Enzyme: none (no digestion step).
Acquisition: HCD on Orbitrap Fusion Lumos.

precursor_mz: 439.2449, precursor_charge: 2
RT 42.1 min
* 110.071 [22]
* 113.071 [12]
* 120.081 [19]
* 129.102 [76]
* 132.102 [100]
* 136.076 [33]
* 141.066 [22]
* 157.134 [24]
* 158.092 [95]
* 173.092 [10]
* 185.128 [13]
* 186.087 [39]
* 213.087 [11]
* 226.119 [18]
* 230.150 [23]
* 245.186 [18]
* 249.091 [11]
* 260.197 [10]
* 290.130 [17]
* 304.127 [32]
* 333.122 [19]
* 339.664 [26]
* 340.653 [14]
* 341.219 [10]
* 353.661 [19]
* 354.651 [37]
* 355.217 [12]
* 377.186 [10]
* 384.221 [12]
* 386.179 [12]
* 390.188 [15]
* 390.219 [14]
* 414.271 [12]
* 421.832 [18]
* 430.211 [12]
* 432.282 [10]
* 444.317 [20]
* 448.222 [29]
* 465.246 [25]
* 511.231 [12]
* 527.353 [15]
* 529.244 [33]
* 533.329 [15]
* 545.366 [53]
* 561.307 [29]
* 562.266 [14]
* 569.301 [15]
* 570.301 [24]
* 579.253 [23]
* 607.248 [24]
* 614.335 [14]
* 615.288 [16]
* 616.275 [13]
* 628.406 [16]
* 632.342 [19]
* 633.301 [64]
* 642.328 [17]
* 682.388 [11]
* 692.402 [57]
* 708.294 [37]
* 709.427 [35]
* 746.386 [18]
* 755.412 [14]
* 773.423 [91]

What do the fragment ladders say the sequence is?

Precursor: m/z 439.2449; charge: 2+; neutral mass: 876.475 Da.

With water plus a proton (19.018) as the starting point, the y ladder from the C-terminus reads:
y1 132.102: +113.084 = L/I
y2 245.186: +113.084 = L/I
y4 444.317: +199.131 = a gap, perhaps A + K
y5 545.366: +101.049 = T
y6 692.402: +147.036 = M(+15.99)
Between the last y ion and the whole peptide (MH+): 185.08 = a gap, perhaps A + N, or G + Q

b series, reading in from the N-terminus, initial value a proton (1.007):
b2 186.087: +185.080 = a gap, perhaps A + N, or G + Q
b3 333.122: +147.035 = M(+15.99)
b5 562.266: +229.144 = a gap, perhaps K + T
b6 633.301: +71.035 = A
b7 746.386: +113.085 = L/I
Step from the last b ion to MH+ less water: 113.09 = L/I

Given the precursor mass, the b ion at 562.266 and the y ion at 444.317 break bonds that are 128.09 apart: K

Together the steps give <185.080>M(+15.99)TKALL, with each open stretch written as its mass. L = Leu or Ile.

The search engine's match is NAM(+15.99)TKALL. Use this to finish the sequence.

NA accounts for the 185.080 gap (calc. 185.080).
Peptide mass: 876.474 Da (calculated).

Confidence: near certain, 99%
Assigned peaks: 132.102 y1 | 158.092 a2 | 186.087 b2 | 245.186 y2 | 333.122 b3 | 377.186 int. M(+15.99)TK | 414.271 int. TKAL | 444.317 y4 | 448.222 int. AM(+15.99)TK | 527.353 y5-H2O | 545.366 y5 | 562.266 b5 | 569.301 b6-CH4SO | 615.288 b6-H2O | 616.275 b6-NH3 | 628.406 y6-CH4SO | 633.301 b6 | 682.388 b7-CH4SO | 692.402 y6 | 746.386 b7